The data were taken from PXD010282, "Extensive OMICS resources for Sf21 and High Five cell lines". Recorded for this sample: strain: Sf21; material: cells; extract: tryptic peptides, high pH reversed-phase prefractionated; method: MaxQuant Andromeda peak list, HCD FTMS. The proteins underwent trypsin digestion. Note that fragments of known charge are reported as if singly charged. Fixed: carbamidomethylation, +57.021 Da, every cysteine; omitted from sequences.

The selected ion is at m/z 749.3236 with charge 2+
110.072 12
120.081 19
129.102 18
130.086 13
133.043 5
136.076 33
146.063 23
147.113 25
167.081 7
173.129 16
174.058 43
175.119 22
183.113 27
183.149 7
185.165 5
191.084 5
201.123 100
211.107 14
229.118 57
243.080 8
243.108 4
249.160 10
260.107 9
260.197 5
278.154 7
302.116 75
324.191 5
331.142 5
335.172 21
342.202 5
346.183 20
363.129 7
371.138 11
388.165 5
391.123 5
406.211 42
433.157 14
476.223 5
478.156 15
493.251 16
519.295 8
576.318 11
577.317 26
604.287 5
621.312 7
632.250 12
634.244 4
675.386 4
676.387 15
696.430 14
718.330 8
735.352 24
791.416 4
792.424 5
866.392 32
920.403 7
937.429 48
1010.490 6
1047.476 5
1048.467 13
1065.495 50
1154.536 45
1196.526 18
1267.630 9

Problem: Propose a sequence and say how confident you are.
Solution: [Acetyl]-MQMQAMNQFGNR, almost certain, 99%

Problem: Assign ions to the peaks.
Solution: 120.081 [Imm-F]; 146.063 [a(1)]; 174.058 [b(1)]; 175.119 [y(1)]; 243.108 [NQ internal]; 260.107 [QM internal]; 302.116 [b(2)]; 331.142 [MQA internal]; 346.183 [y(3)]; 388.165 [QMQ internal]; 433.157 [b(3)]; 476.223 [y(4)-NH3]; 493.251 [y(4)]; 604.287 [y(5)-NH3]; 621.312 [y(5)]; 632.250 [b(5)]; 718.330 [y(6)-NH3]; 735.352 [y(6)]; 866.392 [y(7)]; 920.403 [y(8)-NH3]; 937.429 [y(8)]; 1048.467 [y(9)-NH3]; 1065.495 [y(9)]; 1196.526 [y(10)]